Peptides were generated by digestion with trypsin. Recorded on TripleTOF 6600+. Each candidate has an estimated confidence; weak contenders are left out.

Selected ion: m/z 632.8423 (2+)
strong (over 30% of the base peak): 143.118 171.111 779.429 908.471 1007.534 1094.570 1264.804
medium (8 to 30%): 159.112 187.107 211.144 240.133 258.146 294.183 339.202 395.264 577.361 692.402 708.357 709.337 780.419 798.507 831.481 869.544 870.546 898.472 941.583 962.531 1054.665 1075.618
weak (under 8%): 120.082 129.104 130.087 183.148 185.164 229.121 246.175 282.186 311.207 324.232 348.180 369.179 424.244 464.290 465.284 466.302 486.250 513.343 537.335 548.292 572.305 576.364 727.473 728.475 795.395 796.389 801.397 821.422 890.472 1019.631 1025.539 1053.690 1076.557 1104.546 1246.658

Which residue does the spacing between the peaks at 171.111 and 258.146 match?
The residue matching the gap of 87.035 is serine (S), residue mass 87.032.

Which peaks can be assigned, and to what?
294.183 is y2 | 464.290 is y4 | 577.361 is y5 | 692.402 is y6 | 779.429 is y7 | 908.471 is y8 | 1007.534 is y9 | 1094.570 is y10 | 171.111 is b2 | 258.146 is b3 | 486.250 is b5 | 801.397 is b8 | 129.104 is y1-H2O | 130.087 is y1-NH3 | 890.472 is y8-H2O | 1076.557 is y10-H2O | 240.133 is b3-H2O | 339.202 is b4-H2O | 143.118 is a2 | 159.112 is VS-CO internal | 187.107 is VS internal | 120.082 is immonium F

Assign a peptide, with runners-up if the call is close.
AVSVESDIGLFK (confidence 99%)
Looks chimeric with: LPIAAAITPGIVK/2 at m/z 632.41, with 211.144 is b2 | 395.264 is b4 | 466.302 is b5 | 537.335 is b6 | 727.473 is y7 | 798.507 is y8 | 869.544 is y9